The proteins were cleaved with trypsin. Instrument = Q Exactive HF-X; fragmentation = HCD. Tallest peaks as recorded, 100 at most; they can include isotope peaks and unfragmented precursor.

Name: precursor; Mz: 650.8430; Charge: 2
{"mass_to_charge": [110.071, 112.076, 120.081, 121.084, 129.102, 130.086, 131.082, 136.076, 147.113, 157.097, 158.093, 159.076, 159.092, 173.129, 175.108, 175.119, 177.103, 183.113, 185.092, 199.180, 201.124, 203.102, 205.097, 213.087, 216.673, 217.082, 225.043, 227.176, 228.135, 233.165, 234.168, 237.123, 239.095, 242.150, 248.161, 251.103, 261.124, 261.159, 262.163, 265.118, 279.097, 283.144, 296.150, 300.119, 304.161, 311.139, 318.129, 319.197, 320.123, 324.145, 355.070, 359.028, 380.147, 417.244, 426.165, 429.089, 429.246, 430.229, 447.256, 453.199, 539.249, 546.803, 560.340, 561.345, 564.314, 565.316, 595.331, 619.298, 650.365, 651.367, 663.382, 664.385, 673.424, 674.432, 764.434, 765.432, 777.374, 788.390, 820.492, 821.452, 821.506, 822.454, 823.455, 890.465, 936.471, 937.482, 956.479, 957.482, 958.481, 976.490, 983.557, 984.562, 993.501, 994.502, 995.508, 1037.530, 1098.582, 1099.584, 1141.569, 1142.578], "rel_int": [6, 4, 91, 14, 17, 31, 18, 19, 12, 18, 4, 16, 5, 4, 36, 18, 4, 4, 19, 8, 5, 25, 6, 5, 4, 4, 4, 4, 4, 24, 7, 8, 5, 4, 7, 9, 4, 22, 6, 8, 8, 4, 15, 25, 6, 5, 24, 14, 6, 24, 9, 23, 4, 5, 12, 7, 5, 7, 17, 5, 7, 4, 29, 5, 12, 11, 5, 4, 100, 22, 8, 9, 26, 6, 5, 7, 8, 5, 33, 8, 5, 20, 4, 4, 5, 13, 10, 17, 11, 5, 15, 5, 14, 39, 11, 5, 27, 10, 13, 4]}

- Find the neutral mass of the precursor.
  Evaluating 2 × (m/z − 1.00728) gives 1299.671 Da.

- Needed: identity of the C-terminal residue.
  The residue is lysine (K).

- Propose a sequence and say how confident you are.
    TTDYFIIQATK (almost certain)

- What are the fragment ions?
  120.081 [Imm-F] | 121.084 [Imm-F 13C] | 129.102 [y(1)-H2O+] | 130.086 [y(1)-NH3+] | 136.076 [Imm-Y] | 147.113 [y(1)+] | 175.108 [a(2)+] | 185.092 [b(2)-H2O+] | 199.180 [internal-II-CO] | 203.102 [b(2)+] | 217.082 [internal-TD] | 227.176 [internal-II] | 233.165 [internal-FI-CO] | 234.168 [internal-FI-CO 13C] | 242.150 [internal-IQ] | 248.161 [y(2)+] | 251.103 [internal-DY-CO] | 261.159 [internal-FI] | 262.163 [internal-FI 13C] | 279.097 [internal-DY] | 283.144 [internal-YF-CO] | 300.119 [b(3)-H2O+] | 311.139 [internal-YF] | 318.129 [b(3)+] | 319.197 [y(3)+] | 380.147 [internal-TDY] | 426.165 [internal-DYF] | 429.246 [y(4)-H2O+] | 430.229 [y(4)-NH3+] | 447.256 [y(4)+] | 539.249 [internal-DYFI] | 560.340 [y(5)+] | 561.345 [y(5)+ 13C] | 673.424 [y(6)+] | 674.432 [y(6)+ 13C] | 820.492 [y(7)+] | 983.557 [y(8)+] | 984.562 [y(8)+ 13C] | 1098.582 [y(9)+] | 1099.584 [y(9)+ 13C]
Probably mixed in: SAFGDGTVFIER [z=2] - 159.076 [b(2)+] | 175.119 [y(1)+] | 304.161 [y(2)+] | 417.244 [y(3)+] | 564.314 [y(4)+] | 663.382 [y(5)+] | 764.434 [y(6)+] | 821.452 [y(7)+] | 936.471 [y(8)+] | 993.501 [y(9)+]